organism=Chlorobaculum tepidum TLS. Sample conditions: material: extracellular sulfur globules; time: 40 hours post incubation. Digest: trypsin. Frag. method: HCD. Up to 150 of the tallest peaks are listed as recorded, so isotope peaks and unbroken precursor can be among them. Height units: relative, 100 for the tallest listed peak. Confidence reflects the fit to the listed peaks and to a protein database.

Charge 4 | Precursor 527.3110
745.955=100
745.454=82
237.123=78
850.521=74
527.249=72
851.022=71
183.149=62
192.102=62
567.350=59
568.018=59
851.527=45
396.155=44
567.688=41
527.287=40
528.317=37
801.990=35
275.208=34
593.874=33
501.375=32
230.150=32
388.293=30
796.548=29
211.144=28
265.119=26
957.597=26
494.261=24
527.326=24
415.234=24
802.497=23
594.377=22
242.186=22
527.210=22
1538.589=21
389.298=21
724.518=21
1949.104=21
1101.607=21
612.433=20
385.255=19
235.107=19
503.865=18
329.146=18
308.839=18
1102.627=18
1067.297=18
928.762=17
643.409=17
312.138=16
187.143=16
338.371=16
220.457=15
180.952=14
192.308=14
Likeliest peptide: AAYTPLGFVTKEDIVLLKK
Match confidence: 99%
Molecular formula: C100H164N22O27
Calculated monoisotopic mass: 2105.2136 Da
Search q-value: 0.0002
Species: Chlorobaculum tepidum
Neutral mass: 2105.215 Da
Stretches of unproven order: A1-T4, G7-F8, T10-K11, E12-V15
Interpreted peaks: 275.21 (y2), 388.29 (y3), 415.23 (internal-PLGF), 501.38 (y4), 567.35 (y15+++), 567.69 (y15+++ isotope), 568.02 (y15+++ 2nd isotope), 593.87 (y10++), 594.38 (y10++ isotope), 643.41 (y11++), 745.45 (y13++), 745.96 (y13++ isotope), 801.99 (y14++), 802.50 (y14++ isotope), 850.52 (y15++), 851.02 (y15++ isotope), 851.53 (y15++ 2nd isotope), 957.60 (y8)